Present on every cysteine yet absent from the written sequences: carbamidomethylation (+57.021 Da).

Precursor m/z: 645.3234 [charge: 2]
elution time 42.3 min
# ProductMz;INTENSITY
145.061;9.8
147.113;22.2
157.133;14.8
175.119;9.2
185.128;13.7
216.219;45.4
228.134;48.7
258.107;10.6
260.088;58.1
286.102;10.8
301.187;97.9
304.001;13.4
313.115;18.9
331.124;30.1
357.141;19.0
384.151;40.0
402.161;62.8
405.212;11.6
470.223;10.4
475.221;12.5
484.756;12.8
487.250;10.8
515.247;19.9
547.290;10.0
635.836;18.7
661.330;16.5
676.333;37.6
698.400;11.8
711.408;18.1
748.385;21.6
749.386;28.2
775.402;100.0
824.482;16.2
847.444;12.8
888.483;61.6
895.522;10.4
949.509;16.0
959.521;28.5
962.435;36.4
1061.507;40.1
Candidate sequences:
1. SGDAAIVEM[+15.9949]VPGK | 98%
Mods: oxidation on M9 | Molecular formula: C54H92N14O20S | Theoretical neutral mass: 1288.6333 Da | Share of listed intensity explained: 65% | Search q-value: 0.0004 | Protein's organism: Bos taurus | Measured neutral mass: 1288.632 Da | Residues the ladder does not order: S1-G2, M9-V10, P11-G12
Ion assignments: 145.061 (b2); 147.113 (y1); 157.133 (int(AI-CO)); 185.128 (int(AI)); 258.107 (int(DAA)); 260.088 (b3); 301.187 (y3); 313.115 (b4-H2O); 331.124 (b4); 384.151 (b5-H2O); 402.161 (b5); 475.221 (int(VEM[+15.9949]V)); 487.250 (a6); 515.247 (b6); 547.290 (y5); 676.333 (y6); 711.408 (y7-CH4SO); 775.402 (y7); 824.482 (y8-CH4SO); 888.483 (y8); 895.522 (y9-CH4SO); 959.521 (y9)

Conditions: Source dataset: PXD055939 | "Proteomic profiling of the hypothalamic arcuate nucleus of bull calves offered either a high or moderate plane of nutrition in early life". Origin (species): Bos taurus. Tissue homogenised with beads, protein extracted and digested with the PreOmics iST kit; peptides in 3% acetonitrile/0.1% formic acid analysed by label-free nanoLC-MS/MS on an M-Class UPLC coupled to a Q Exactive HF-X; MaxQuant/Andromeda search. Recorded for this sample: material: hypothalamic arcuate nucleus. Proteins were proteolysed with trypsin. The method of fragmentation was HCD.